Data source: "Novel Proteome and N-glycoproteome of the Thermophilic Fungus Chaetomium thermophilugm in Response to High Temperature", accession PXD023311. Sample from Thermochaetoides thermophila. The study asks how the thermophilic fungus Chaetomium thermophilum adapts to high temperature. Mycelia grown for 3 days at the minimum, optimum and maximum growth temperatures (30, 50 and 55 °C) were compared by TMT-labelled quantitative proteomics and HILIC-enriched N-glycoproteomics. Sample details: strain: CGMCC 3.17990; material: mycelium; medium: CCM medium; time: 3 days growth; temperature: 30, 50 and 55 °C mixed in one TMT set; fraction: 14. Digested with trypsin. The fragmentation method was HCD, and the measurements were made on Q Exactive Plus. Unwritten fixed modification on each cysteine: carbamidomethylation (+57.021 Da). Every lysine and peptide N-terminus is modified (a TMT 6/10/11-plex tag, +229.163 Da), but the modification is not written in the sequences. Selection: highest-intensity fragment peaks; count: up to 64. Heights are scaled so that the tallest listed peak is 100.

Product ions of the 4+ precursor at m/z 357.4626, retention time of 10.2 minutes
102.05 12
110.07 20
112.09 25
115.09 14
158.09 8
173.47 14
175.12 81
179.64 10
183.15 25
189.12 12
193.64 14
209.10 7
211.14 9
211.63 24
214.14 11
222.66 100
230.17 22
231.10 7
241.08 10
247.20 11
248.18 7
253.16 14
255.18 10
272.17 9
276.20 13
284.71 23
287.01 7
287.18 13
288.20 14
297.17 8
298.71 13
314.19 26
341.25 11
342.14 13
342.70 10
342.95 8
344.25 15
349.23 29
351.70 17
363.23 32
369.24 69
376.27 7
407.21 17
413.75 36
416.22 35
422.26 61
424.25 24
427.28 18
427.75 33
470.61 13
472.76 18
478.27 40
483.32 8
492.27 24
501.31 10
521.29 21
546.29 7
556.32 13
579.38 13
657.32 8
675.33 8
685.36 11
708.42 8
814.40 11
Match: RPIEEELRR [very high, 99%]
Chemical formula: C58[13C]4H108N19[15N]O18
Explained intensity: 51%
Bonds covered: 7 of 8
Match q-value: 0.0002
From protein: Uncharacterized protein (CTHT_0039060, G0S3V9)
Taxon: Chaetomium thermophilum
Observed mass: 1425.821 Da
Order not shown by the fragments: L7-R8
Labelled peaks: 102.05 is imm E | 112.09 is imm R-NH3 | 158.09 is y1-NH3 | 175.12 is y1 | 183.15 is internal PI-CO | 193.64 is b1++ | 211.14 is internal PI | 214.14 is y3-NH3++ | 222.66 is y3++ | 230.17 is whole tag | 287.18 is y4++ | 298.71 is b3++ | 314.19 is y2-NH3 | 351.70 is y5++ | 363.23 is b4++ | 407.21 is y6-H2O++ | 416.22 is y6++ | 427.28 is y3-NH3 | 427.75 is b5++ | 472.76 is y7++ | 483.32 is b2 | 492.27 is b6++ | 521.29 is y8++ | 556.32 is y4-NH3 | 579.38 is b3-NH3 | 685.36 is y5-NH3 | 708.42 is b4-NH3 | 814.40 is y6-NH3